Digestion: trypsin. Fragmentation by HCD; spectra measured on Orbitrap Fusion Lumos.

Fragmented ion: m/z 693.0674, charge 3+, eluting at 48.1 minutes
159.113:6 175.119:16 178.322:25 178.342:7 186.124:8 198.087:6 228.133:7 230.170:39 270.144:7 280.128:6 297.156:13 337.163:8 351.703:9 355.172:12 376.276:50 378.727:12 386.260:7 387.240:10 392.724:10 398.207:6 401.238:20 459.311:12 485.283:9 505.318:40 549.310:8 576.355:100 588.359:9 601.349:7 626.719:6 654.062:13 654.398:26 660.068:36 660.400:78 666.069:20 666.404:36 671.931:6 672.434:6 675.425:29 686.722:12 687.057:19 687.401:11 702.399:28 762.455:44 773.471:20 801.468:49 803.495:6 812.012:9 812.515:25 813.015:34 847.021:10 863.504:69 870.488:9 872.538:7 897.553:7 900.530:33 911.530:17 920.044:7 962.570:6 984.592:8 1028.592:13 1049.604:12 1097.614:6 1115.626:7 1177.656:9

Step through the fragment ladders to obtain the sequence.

Precursor (3+) at m/z 693.0674: neutral mass 2076.180 Da.

y ladder, read from the C-terminal end, beginning with water plus a proton (19.018):
y1 376.276: +357.258 = K(+229.16)
y2 505.318: +129.042 = E
y3 576.355: +71.037 = A
y4 675.425: +99.070 = V
y5 762.455: +87.030 = S
y6 863.504: +101.049 = T
y7 962.570: +99.066 = V
y8 1049.604: +87.034 = S
y9 1177.656: +128.052 = Q
From the last y ion up to MH+: 899.53 = unidentified residues

b-ion series, N-terminus onward, starting at 1.007 (a proton):
b2 459.311: +458.304 = possibly K(+229.16) + T
b3 588.359: +129.048 = E
b4 702.399: +114.040 = N
b5 801.468: +99.069 = V
b6 900.530: +99.062 = V
b7 1028.592: +128.062 = Q
b8 1115.626: +87.034 = S

Together the steps give <gap 458.304>ENVVQSVTSVAEK[TMT6plex], with each open stretch written as its mass.

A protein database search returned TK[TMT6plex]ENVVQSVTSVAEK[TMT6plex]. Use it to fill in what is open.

- TK[TMT6plex]: calculated 458.306, observed 458.304
Its calculated mass is 2076.183 Da, and the precursor gives 2076.180.

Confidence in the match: very strong, 99%
Peak assignments:
y3+: 576.355
y6+: 863.504
y1+: 376.276
b5+: 801.468
y5+: 762.455
y2+: 505.318
intact tag: 230.170
b6+: 900.530
y4+: 675.425
b4+: 702.399
b5++: 401.238
a5+: 773.471
b7+: 1028.592
b2+: 459.311
y8+: 1049.604
b5-NH3++: 392.724
b3+: 588.359
b4++: 351.703
y9+: 1177.656
b8-H2O++: 549.310
a6+: 872.538
K[TMT6plex]EN internal: 601.349
VQ internal: 228.133
b8+: 1115.626
b8-H2O+: 1097.614
y7+: 962.570